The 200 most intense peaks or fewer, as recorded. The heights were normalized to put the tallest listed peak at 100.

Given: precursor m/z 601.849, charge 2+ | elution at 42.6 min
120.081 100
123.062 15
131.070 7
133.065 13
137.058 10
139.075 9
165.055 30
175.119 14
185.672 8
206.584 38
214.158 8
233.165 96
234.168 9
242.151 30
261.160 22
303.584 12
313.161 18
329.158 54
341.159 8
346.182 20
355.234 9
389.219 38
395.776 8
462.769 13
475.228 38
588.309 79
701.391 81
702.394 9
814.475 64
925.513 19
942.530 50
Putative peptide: FLQLILENGR
ID confidence: 99%
Modifications: none; Theoretical neutral mass: 1201.6819 Da; Intensity explained: 80%; Cleavages seen: 7 of 9; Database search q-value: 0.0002; Species: Pyrococcus furiosus; Neutral mass: 1201.683 Da
Explained peaks:
* 175.12 = y1+
* 346.18 = y3+
* 475.23 = y4+
* 588.31 = y5+
* 701.39 = y6+
* 814.48 = y7+
* 942.53 = y8+
* 261.16 = b2+
* 389.22 = b3+
* 329.16 = y3-NH3+
* 925.51 = y8-NH3+
* 462.77 = y8-H2O++
* 233.17 = a2+
* 242.15 = internal LQ
* 355.23 = internal LQL
* 120.08 = Imm-F
* 234.17 = a2+ 13C
* 702.39 = y6+ 13C

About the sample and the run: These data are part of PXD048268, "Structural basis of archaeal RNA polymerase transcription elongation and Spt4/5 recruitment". The biological source of the sample is Pyrococcus furiosus. Experimental condition: strain: HisOnly; material: His-tag affinity eluate from cell lysate; genotype: plasmid expressing 6xHis-tag only; treatment: pulldown bait: His-tag only (control); time: 12 hours growth; medium: half-strength SME with yeast extract, peptone, pyruvate; setting: 95 °C, anaerobic. The digest was prepared with trypsin. The instrument was Q Exactive HF.